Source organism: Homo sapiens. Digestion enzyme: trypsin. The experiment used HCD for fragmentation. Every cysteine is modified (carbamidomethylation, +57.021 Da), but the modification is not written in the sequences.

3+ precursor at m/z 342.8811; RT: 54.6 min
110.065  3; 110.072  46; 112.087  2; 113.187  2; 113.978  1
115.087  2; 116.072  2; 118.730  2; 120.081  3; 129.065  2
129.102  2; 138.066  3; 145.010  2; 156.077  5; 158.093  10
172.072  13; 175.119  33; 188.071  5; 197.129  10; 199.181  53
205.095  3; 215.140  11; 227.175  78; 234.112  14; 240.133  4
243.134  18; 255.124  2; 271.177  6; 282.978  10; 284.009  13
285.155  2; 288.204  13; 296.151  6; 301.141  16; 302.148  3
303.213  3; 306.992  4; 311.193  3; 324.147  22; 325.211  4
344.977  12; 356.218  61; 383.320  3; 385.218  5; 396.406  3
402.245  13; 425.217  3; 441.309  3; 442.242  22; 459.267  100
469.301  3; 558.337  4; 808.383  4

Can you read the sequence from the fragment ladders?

A precursor at m/z 342.8811 with charge 3+ means a neutral mass of 1025.621 Da.

y ions: C-terminus first, starting mass water plus a proton (19.018):
y1 175.119: +156.101 = R
y2 288.204: +113.085 = L/I
y3 402.245: +114.041 = N
y4 459.267: +57.022 = G
y5 558.337: +99.070 = V
How far from the last y ion to MH+? 468.29 = an unresolved gap

b ladder from the N-terminus, baseline proton = 1.007:
b2 227.175: +226.168 = a mass that would fit L/I + L/I
b3 356.218: +129.043 = E
b4 469.301: +113.083 = L/I

These singly charged ions give only part of the sequence: <gap 226.168>ELVGNLR. Any L could be I.

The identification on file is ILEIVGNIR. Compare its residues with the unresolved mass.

IL accounts for the 226.168 gap (calc. 226.168).
Calculated mass 1025.623 Da; observed 1025.621 Da.

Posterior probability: 99%
Peak labels: {"y_1+": 175.119, "y_2+": 288.204, "y_3+": 402.245, "y_4+": 459.267, "y_5+": 558.337, "b_2+": 227.175, "b_3+": 356.218, "b_4+": 469.301, "y_1-NH3+": 158.093, "y_2-NH3+": 271.177, "y_3-NH3+": 385.218, "y_4-NH3+": 442.242, "a_2+": 199.181, "a_4+": 441.309, "internal GN": 172.072, "internal LE-CO": 215.140, "internal LE": 243.134, "internal GNI": 285.155, "R-NH3 immonium": 112.087}